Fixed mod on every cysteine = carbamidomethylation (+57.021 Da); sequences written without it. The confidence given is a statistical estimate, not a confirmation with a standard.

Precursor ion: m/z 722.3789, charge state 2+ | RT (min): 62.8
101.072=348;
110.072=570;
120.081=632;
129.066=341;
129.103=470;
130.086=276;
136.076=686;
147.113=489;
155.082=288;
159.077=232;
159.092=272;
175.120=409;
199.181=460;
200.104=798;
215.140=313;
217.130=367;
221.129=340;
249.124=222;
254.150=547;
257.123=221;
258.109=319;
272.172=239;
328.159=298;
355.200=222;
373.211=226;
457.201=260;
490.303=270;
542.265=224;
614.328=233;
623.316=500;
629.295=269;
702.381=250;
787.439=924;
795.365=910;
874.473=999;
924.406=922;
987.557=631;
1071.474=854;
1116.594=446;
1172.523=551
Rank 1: AGAQELSPAEMLVK
Confidence: firm
Calculated monoisotopic mass: 1442.7439 Da | Bonds covered: 8 of 13 | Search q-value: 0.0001 | Taxon: Ectocarpus siliculosus
Assigned peaks: 874.473 y8; 787.439 y7; 200.104 b3; 987.557 y9; 147.113 y1; 129.103 y1-H2O; 1116.594 y10; 101.072 a2; 129.066 b2; 328.159 b4; 130.086 y1-NH3; 490.303 y4; 457.201 b5; 614.328 y11-NH3++; 542.265 int PAEML; 257.123 int GAQ
Probable co-eluting peptide: GTLTFEGDATFER/2 at m/z 722.34, with 159.077 b2; 175.120 y1; 373.211 b4; 623.316 y5; 795.365 y7; 924.406 y8; 1071.474 y9; 1172.523 y10

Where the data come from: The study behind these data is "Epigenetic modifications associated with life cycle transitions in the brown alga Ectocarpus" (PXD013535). The sample material stems from Ectocarpus siliculosus. Conditions of this sample: strain: Ec32; material: histones from isolated nuclei; extract: acid-extracted histones, SDS-PAGE gel band, protease digest. The proteins had been digested by trypsin. Spectra were recorded on Q Exactive HF-X using HCD fragmentation.